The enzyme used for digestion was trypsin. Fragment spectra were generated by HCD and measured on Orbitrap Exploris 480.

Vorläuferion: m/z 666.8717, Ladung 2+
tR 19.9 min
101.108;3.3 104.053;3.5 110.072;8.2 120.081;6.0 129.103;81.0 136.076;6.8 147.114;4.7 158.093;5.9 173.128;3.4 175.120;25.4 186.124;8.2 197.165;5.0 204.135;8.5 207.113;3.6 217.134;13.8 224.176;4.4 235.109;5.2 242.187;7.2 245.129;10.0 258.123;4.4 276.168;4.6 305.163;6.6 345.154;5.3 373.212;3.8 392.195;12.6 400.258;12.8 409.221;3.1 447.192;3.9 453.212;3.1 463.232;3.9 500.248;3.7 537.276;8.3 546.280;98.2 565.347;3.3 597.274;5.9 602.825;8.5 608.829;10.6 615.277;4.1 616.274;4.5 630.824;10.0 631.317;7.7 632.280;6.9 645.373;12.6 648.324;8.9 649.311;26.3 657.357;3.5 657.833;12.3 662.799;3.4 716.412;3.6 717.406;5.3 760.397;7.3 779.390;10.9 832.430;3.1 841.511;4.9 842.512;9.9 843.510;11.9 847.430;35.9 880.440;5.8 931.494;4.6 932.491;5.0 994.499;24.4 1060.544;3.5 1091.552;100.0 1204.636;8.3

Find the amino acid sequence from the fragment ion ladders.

The precursor, m/z 666.8717 with charge state 2+, has neutral mass 1331.729 Da.

y series | from C-terminus | start H2O + H+ (19.018):
y1 175.120: +156.102 = R
y? 645.373: +470.253 = a gap (residues unknown)
y? 760.397: +115.024 = D
y? 847.430: +87.033 = S
y? 994.499: +147.069 = F
y? 1091.552: +97.053 = P
y? 1204.636: +113.084 = L/I
Delta mass, final y ion to intact peptide (MH+): 128.10 = K

Putting the steps together: KLPFSD[gap 470.253]R. This is not a full sequence. L = Leu or Ile.

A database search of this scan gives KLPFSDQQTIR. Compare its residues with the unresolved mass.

470.253 Da is QQTI, whose residues add up to 470.249.
Its calculated mass is 1331.720 Da, and the precursor gives 1331.729.

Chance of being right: 0.99
Fragment assignments:
  101.11 a1
  120.08 immonium F
  158.09 y1-NH3
  175.12 y1
  207.11 internal FS-CO
  217.13 internal PF-CO
  224.18 b2-H2O
  235.11 internal FS
  242.19 b2
  245.13 internal PF
  447.19 internal PFSD
  537.28 y9-H2O++
  546.28 y9++
  602.83 y10++
  645.37 y5
  760.40 y6
  847.43 y7
  994.50 y8
  1091.55 y9
  1204.64 y10